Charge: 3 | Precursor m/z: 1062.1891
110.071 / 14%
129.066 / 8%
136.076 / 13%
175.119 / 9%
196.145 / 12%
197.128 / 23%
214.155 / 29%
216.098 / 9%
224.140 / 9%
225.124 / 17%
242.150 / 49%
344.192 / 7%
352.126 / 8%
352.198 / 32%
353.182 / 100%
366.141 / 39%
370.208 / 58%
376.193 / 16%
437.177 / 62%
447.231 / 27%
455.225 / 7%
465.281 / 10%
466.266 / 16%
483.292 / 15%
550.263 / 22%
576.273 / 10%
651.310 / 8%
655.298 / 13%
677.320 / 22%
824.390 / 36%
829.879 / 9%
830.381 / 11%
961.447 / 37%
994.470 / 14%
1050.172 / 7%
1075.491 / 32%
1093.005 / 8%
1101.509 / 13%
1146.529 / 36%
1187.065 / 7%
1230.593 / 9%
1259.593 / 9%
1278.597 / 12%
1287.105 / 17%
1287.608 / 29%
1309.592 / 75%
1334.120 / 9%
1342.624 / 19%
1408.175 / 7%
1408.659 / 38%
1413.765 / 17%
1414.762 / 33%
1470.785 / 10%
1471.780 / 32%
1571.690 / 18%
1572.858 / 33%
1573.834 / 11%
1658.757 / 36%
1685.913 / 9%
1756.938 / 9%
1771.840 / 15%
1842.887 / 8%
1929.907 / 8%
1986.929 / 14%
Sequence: QLQLQGGSGLNTGSALSYVYANHFTEAGGSR at M+1, very likely
Modified residues: none; Explained intensity: 69%; Backbone bonds with an ion: 21 of 30; Protein match: Collagen alpha-3(VI) chain (COL6A3, P12111); Residues: 708-738; Species: Homo sapiens; Measured neutral mass: 3183.545 Da (M+1 peak); Residues the ladder does not order: Q1-L2, G6-L10, N11-T12, S17-Y18, G28-S30
Fragment matches:
110.071 / 14% [H immonium]
129.066 / 8% [internal AG]
136.076 / 13% [Y immonium]
175.119 / 9% [y1]
196.145 / 12% [unassigned]
197.128 / 23% [unassigned]
214.155 / 29% [a2]
216.098 / 9% [internal NT]
224.140 / 9% [b2-H2O]
225.124 / 17% [b2-NH3]
242.150 / 49% [b2]
344.192 / 7% [unassigned]
352.126 / 8% [unassigned]
352.198 / 32% [b3-H2O]
353.182 / 100% [b3-NH3]
366.141 / 39% [unassigned]
370.208 / 58% [b3]
376.193 / 16% [y4]
437.177 / 62% [unassigned]
447.231 / 27% [y5]
455.225 / 7% [unassigned]
465.281 / 10% [b4-H2O]
466.266 / 16% [b4-NH3]
483.292 / 15% [b4]
550.263 / 22% [unassigned]
576.273 / 10% [y6]
651.310 / 8% [unassigned]
655.298 / 13% [y12++]
677.320 / 22% [y7]
824.390 / 36% [y8]
829.879 / 9% [y15++]
830.381 / 11% [y15++ iso1]
961.447 / 37% [y9]
994.470 / 14% [unassigned]
1050.172 / 7% [unassigned]
1075.491 / 32% [y10]
1093.005 / 8% [y21-NH3++]
1101.509 / 13% [y21++]
1146.529 / 36% [y11]
1187.065 / 7% [unassigned]
1230.593 / 9% [unassigned]
1259.593 / 9% [unassigned]
1278.597 / 12% [y26-NH3++]
1287.105 / 17% [y26++]
1287.608 / 29% [y26++ iso1]
1309.592 / 75% [y12]
1334.120 / 9% [unassigned]
1342.624 / 19% [y27-NH3++]
1408.175 / 7% [unassigned]
1408.659 / 38% [y13]
1413.765 / 17% [unassigned]
1414.762 / 33% [unassigned]
1470.785 / 10% [unassigned]
1471.780 / 32% [unassigned]
1571.690 / 18% [unassigned]
1572.858 / 33% [unassigned]
1573.834 / 11% [unassigned]
1658.757 / 36% [y15]
1685.913 / 9% [unassigned]
1756.938 / 9% [unassigned]
1771.840 / 15% [y16]
1842.887 / 8% [y17]
1929.907 / 8% [y18]
1986.929 / 14% [y19]

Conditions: Sample source (organism): Homo sapiens. Sample details: clinical group: histologically normal; time: adult; material: testis; extract: SDS-PAGE gel protein fractionation; method: gel fractionation, LTQ Orbitrap Elite; fraction: 01. The digest was prepared with trypsin. Precursors were fragmented using HCD.